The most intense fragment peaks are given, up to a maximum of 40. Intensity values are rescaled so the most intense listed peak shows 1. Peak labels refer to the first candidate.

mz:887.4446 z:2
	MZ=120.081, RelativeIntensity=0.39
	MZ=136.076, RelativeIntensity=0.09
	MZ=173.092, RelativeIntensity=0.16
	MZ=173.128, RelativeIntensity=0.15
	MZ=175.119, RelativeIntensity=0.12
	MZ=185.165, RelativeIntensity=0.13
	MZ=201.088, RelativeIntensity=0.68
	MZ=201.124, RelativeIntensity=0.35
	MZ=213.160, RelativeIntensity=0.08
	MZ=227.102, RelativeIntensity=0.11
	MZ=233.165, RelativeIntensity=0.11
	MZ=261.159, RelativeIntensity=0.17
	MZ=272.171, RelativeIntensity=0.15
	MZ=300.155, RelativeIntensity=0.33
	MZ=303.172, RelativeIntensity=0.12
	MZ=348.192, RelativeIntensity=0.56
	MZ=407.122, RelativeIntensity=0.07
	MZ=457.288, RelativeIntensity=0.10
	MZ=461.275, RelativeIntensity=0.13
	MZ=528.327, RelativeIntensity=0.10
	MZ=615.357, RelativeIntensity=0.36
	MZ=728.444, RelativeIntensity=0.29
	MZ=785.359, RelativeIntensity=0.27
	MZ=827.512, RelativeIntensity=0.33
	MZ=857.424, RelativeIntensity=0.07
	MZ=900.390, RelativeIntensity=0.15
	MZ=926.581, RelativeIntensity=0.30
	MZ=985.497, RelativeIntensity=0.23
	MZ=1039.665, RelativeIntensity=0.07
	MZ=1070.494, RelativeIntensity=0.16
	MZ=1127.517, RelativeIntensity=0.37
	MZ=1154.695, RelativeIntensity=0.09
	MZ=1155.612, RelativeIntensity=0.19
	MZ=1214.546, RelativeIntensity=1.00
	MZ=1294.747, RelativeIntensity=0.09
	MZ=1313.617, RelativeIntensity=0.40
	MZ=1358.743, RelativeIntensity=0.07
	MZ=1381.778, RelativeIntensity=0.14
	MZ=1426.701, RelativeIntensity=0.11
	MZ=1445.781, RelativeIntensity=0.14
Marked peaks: 175.12 = y_1 +R; 785.36 = y_7; 900.39 = y_8 +D; 1070.49 = y_10 +GL; 1127.52 = y_11 +G; 1214.55 = y_12 +S; 1313.62 = y_13 +V; 1426.70 = y_14 +L; 201.12 = b_2 +SL; 348.19 = b_3 +F; 461.28 = b_4 +L; 173.13 = a_2; 173.09 = int(TA); 185.17 = int(LV-28); 213.16 = int(LV); 233.17 = int(LF-28); 261.16 = int(LF); 120.08 = imm. F; 136.08 = imm. Y
Proposed sequence: SLFLVSGGLDSTAGMYR, probability 99%
Modified residues: none; Formula: C78H124N20O25S; Monoisotopic mass: 1772.8767 Da; Matched intensity: 55%; Backbone bonds with an ion: 9 of 16

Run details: Recorded for this sample: organism: Metallosphaera javensis; material: whole cells; treatment: none (host monoculture). Digestion protease: trypsin. Instrument = Orbitrap Exploris 480; fragmentation = HCD.